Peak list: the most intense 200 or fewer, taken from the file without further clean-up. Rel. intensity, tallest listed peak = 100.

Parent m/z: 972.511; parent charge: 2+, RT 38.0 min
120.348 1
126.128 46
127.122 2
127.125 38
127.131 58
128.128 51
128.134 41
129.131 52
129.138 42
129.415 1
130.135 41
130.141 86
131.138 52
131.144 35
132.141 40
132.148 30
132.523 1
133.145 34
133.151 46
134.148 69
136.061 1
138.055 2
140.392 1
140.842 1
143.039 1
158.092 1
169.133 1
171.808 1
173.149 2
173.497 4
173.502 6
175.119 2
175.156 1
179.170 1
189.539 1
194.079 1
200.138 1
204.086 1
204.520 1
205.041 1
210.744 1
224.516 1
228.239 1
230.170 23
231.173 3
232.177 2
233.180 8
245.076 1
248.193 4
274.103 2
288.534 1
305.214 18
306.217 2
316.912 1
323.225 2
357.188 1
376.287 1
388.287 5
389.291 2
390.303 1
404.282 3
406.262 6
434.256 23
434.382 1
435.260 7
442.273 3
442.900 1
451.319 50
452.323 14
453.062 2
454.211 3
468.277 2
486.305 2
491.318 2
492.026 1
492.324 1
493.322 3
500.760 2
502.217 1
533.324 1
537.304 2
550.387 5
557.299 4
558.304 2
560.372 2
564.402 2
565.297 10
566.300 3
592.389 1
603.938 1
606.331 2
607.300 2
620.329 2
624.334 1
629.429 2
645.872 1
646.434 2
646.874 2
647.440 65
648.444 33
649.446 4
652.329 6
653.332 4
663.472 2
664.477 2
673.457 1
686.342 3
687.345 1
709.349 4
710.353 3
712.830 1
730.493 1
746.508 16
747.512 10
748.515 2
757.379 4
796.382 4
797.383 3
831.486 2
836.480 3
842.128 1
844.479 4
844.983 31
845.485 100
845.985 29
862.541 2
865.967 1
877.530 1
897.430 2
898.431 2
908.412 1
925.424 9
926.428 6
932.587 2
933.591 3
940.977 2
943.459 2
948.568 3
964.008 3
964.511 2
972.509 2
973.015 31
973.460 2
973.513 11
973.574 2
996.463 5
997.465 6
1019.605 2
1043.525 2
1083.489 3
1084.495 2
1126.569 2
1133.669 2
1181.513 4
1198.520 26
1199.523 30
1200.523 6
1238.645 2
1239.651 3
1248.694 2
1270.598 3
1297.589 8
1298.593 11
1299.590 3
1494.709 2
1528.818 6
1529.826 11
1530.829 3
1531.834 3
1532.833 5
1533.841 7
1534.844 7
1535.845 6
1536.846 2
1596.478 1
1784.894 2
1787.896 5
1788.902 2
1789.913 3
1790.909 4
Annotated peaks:
126.128,tag reporter
127.122,tag reporter
127.125,tag reporter
127.131,tag reporter
128.128,tag reporter
128.134,tag reporter
129.131,tag reporter
129.138,tag reporter
130.135,tag reporter
130.141,tag reporter
131.138,tag reporter
131.144,tag reporter
132.141,tag reporter
132.148,tag reporter
133.145,tag reporter
133.151,tag reporter
134.148,tag reporter
274.103,int GSE
305.214,tag ion
306.217,tag ion M+1
406.262,a1
434.256,b1
435.260,b1 M+1
451.319,y1
452.323,y1 M+1
537.304,a2
550.387,y2
565.297,b2
566.300,b2 M+1
624.334,a3
629.429,y3-18
647.440,y3
648.444,y3 M+1
649.446,y3 M+2
652.329,b3
653.332,b3 M+1
709.349,b4
710.353,b4 M+1
746.508,y4
747.512,y4 M+1
748.515,y4 M+2
796.382,b5
797.383,b5 M+1
897.430,a6
925.424,b6
926.428,b6 M+1
948.568,y6
964.008,parent-17^2+
964.511,parent-17^2+ M+1
972.509,parent^2+
996.463,b7
997.465,b7 M+1
1019.605,y7
1083.489,b8
1084.495,b8 M+1
1198.520,b9
1199.523,b9 M+1
1200.523,b9 M+2
1297.589,b10
1298.593,b10 M+1
1299.590,b10 M+2
First choice: [TMTpro]-EMSGSEASDVPVK[TMTpro] [99%]
Intensity explained: 71%; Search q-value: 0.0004; Observed mass: 1943.007 Da

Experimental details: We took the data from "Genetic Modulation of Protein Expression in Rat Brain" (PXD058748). Origin (species): Rattus norvegicus. Experimental condition: material: whole brain. The protease used was trypsin. Instrument: Orbitrap Fusion (fragmentation by HCD).